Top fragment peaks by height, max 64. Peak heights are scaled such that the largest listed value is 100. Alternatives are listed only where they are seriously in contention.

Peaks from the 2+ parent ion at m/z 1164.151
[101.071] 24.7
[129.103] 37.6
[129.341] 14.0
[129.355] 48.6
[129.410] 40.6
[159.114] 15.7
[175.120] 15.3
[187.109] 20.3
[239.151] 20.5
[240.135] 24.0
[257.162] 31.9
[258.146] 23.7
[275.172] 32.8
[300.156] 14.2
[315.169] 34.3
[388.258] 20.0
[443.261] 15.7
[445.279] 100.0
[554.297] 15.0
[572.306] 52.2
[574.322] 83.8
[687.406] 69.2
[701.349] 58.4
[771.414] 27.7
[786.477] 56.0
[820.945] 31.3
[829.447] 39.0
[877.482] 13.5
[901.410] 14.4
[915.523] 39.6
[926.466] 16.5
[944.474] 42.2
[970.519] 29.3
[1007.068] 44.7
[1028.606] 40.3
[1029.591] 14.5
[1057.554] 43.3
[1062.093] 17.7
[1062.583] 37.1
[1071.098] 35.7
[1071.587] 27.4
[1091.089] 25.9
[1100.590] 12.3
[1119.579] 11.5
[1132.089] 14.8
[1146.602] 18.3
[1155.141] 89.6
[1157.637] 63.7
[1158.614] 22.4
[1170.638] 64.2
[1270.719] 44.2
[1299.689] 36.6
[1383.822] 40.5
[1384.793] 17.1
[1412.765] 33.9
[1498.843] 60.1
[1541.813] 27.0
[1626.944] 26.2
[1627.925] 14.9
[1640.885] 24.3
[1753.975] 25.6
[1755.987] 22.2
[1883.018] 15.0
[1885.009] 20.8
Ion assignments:
275.172  y2 +QK
388.258  y3 +L
445.279  y4 +G
574.322  y5 +E
687.406  y6 +I
786.477  y7 +V
915.523  y8 +E
1028.606  y9 +L
1157.637  y10 +E
1270.719  y11 +L
1383.822  y12 +L
1498.843  y13 +D
1626.944  y14 +K
1755.987  y15 +E
1885.009  y16 +E
1007.068  y17^2 +K
1071.098  y18^2 +Q
187.109  b2 +SV
315.169  b3 +Q
443.261  b4 +K
572.306  b5 +E
701.349  b6 +E
829.447  b7 +K
944.474  b8 +D
1057.554  b9 +L
1170.638  b10 +L
1299.689  b11 +E
1412.765  b12 +L
1541.813  b13 +E
771.414  b13^2
1640.885  b14 +V
820.945  b14^2
1753.975  b15 +I
877.482  b15^2
1883.018  b16 +E
970.519  b17^2 +G
1091.089  b19^2 +LQ
129.103  y1-18
257.162  y2-18
258.146  y2-17
1062.093  y18-18^2
1062.583  y18-17^2
554.297  b5-18
926.466  b8-18
159.114  a2
1155.141  precursor-18^2
300.156  internal IEG
101.071  immonium Q
Candidate sequences:
#1 SVQKEEKDLLELEVIEGLQK [0.99]
Mods: none | Monoisotopic mass: 2326.2632 Da | Explained intensity: 84% | Protein: Conserved hypothetical archaeal protein (MMP0992, Q6LYJ9) | Residues: 31-50 | Taxon: Methanococcus maripaludis | Measured neutral mass: 2326.287 Da | Order taken from the database: S1-V2

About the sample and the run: Species in the dataset: Nitratidesulfovibrio vulgaris str. Hildenborough and Methanococcus maripaludis S2. The study examines how membrane proteins change when the methanogenic archaeon Methanococcus maripaludis grows in syntrophic coculture with the bacterium Desulfovibrio vulgaris. Monocultures of each partner and cocultures were grown anaerobically in CCMA medium to stationary phase, in 5 biological replicates each, and analysed by label-free proteomics. Conditions of this sample: material: whole cells; medium: CCMA medium, anaerobic, 37 °C; time: stationary phase. Enzyme: trypsin. Measured on Orbitrap Exploris 480 (HCD).